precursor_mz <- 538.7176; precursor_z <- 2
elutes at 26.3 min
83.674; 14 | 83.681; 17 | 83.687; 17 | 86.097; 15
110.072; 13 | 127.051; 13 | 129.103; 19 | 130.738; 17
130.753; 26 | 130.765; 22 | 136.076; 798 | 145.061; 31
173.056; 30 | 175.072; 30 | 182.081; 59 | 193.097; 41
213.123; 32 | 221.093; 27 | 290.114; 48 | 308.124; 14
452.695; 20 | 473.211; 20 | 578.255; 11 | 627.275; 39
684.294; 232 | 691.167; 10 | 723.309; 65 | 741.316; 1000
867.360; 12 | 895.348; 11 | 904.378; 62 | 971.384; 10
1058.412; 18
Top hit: DGYGGSRDSY
Certainty: confident
Competing matches: none close
PTMs: none
Theoretical neutral mass: 1075.4207 Da
Observed mass: 1075.421 Da
Peaks accounted for:
83.674; 14 [unassigned] | 83.681; 17 [unassigned] | 83.687; 17 [unassigned] | 86.097; 15 [unassigned]
110.072; 13 [unassigned] | 127.051; 13 [unassigned] | 129.103; 19 [unassigned] | 130.738; 17 [unassigned]
130.753; 26 [unassigned] | 130.765; 22 [unassigned] | 136.076; 798 [imm Y] | 145.061; 31 [a2]
173.056; 30 [b2] | 175.072; 30 [unassigned] | 182.081; 59 [y1] | 193.097; 41 [GY-CO internal]
213.123; 32 [unassigned] | 221.093; 27 [GY internal] | 290.114; 48 [unassigned] | 308.124; 14 [a3]
452.695; 20 [y8²⁺] | 473.211; 20 [unassigned] | 578.255; 11 [unassigned] | 627.275; 39 [y5]
684.294; 232 [y6] | 691.167; 10 [unassigned] | 723.309; 65 [y7-H2O] | 741.316; 1000 [y7]
867.360; 12 [a9] | 895.348; 11 [b9] | 904.378; 62 [y8] | 971.384; 10 [unassigned]
1058.412; 18 [unassigned]

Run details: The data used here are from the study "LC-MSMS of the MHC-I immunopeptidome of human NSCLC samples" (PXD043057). The sample is from Homo sapiens. Recorded for this sample: material: lung tumor tissue; clinical group: non-small cell lung carcinoma; extract: MHC class I immunoprecipitation (W6/32), eluted peptides. No protease digestion was performed before the peptides were measured. Mass spectrometer: orbitrap.